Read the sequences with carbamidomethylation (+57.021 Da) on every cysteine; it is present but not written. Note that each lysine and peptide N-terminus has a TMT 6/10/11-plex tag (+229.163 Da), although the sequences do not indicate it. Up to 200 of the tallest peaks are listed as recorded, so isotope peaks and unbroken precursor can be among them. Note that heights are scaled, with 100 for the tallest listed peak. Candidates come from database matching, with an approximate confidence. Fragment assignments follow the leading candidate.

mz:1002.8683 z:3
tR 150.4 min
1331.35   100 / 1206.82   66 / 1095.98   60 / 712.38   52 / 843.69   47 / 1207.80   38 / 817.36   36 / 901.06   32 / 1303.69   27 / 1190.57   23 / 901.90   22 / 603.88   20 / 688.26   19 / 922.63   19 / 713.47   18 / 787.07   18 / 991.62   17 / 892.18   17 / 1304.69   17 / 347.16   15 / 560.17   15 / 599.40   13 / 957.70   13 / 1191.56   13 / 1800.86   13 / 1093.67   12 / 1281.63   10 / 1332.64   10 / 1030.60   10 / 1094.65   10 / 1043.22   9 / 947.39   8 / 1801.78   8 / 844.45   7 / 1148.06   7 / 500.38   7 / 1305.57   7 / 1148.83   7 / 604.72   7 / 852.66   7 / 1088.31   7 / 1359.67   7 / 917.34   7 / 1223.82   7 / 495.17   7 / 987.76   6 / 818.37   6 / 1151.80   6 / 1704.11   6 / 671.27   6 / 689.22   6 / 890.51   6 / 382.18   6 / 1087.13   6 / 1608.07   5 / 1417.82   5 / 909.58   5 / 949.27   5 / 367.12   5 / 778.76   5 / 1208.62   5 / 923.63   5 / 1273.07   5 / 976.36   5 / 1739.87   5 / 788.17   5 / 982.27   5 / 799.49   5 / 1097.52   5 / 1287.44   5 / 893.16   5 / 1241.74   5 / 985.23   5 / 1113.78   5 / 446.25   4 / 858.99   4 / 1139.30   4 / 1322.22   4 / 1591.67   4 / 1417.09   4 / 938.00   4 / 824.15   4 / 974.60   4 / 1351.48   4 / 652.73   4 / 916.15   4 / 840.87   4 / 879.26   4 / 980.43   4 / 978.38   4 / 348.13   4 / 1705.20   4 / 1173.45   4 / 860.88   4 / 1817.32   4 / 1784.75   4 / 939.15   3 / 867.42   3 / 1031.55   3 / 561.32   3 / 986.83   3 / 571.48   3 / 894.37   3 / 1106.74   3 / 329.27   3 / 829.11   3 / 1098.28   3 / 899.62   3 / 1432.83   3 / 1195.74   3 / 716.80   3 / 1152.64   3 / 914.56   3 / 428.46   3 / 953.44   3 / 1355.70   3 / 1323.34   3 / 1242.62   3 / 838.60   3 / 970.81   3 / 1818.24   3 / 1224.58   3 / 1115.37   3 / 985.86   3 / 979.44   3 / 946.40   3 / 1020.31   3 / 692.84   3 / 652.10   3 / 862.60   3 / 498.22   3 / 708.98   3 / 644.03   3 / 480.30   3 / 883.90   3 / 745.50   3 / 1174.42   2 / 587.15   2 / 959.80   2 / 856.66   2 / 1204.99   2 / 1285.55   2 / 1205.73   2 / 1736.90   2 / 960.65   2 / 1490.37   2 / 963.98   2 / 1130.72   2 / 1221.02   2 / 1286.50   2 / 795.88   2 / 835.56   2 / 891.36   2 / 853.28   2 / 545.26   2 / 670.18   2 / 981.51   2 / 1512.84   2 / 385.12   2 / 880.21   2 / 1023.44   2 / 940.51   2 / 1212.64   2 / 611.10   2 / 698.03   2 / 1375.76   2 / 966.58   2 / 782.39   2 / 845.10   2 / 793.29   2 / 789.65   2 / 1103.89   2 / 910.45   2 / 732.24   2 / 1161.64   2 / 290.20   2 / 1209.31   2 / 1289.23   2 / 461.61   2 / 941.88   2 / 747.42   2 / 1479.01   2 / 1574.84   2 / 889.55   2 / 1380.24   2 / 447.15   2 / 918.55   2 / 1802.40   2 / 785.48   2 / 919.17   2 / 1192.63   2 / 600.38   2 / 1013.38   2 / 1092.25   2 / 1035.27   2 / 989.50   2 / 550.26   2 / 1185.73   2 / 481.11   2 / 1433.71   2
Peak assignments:
- 347.16: y_3
- 446.25: y_4
- 560.17: y_5
- 688.26: y_6
- 817.36: y_7
- 1030.60: y_9
- 1190.57: y_10
- 1574.84: y_14
- 1800.86: y_16
- 901.06: y_16++
- 957.70: y_17++
- 1043.22: y_19++
- 329.27: b_1
- 500.38: b_3
- 599.40: b_4
- 712.38: b_5
- 922.63: b_7
- 1093.67: b_9
- 1206.82: b_10
- 603.88: b_10++
- 1432.83: b_12
- 1704.11: b_15
- 1095.98: b_19++
- 1281.63: b_22++
- 892.18: y_16-H2O++
- 787.07: b_14-H2O++
- 843.69: b_15-H2O++ or y_15-H2O++
- 1303.69: y_11 or b_11
- 561.32: y_5 M+1
- 600.38: b_4 M+1
- 689.22: y_6 M+1
- 713.47: b_5 M+1
- 818.37: y_7 M+1
- 923.63: b_7 M+1
- 1031.55: y_9 M+1
- 1094.65: b_9 M+1
- 1191.56: y_10 M+1
- 1207.80: b_10 M+1
- 1433.71: b_12 M+1
- 1705.20: b_15 M+1
- 1801.78: y_16 M+1
ID: VGNVLPIGNLPEGTIICNVEQNVGDR, probability 99%
Mods: only the fixed ones
Monoisotopic mass: 3005.5807 Da
Share of listed intensity explained: 50%
Protein: 60S ribosomal protein L8-3 (PAPYR_2809, A0ABQ8UP62)
Species: Paratrimastix pyriformis

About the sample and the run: The sample derives from Paratrimastix pyriformis. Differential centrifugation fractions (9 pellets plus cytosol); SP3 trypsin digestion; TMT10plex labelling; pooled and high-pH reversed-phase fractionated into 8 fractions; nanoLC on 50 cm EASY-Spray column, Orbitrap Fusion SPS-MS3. Experimental condition: material: cells; tmt channels: differential centrifugation subcellular fractions (LOPIT). Proteolytic enzyme: trypsin. Instrument = Orbitrap Fusion; fragmentation = CID. Fragments were measured at unit resolution, so match them within 0.5 m/z.